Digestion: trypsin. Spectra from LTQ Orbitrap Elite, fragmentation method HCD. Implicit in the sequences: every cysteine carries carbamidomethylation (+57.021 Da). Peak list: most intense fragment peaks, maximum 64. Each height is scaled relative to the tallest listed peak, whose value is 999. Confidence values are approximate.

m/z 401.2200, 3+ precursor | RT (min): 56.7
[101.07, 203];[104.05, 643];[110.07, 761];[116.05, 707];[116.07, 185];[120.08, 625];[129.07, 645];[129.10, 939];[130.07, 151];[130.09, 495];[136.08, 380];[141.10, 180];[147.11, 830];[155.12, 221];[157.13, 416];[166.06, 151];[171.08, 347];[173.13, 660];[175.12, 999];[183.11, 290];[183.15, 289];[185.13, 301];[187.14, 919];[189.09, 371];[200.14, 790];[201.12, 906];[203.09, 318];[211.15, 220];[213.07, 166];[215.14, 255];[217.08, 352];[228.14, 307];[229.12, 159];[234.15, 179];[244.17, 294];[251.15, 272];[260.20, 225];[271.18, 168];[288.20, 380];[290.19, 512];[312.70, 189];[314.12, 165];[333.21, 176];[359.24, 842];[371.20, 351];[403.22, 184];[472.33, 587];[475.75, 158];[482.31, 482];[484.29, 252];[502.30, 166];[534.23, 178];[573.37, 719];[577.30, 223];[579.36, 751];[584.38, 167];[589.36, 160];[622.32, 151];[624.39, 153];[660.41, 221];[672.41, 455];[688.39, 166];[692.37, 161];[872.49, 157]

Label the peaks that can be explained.
147.11 -> y1, 234.15 -> y2, 371.20 -> y3, 484.29 -> y4, 872.49 -> y8, 217.08 -> b2, 129.10 -> y1-H2O, 130.09 -> y1-NH3, 579.36 -> y5-H2O, 290.19 -> y5-H2O++, 475.75 -> b9-H2O++, 189.09 -> a2, 110.07 -> Imm-H

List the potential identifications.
{"TDLSSTILHSK": "99%"}

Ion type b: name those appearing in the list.
b2.

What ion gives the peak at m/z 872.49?
The peak at m/z 872.49 belongs to y8, i.e. the last 8 residues (SSTILHSK), charge 1+.

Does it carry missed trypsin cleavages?
It has none.

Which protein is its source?
Mitochondrial thiamine pyrophosphate carrier 1 (CAALFM_C209510CA, Q59YC3), residues 247 to 257.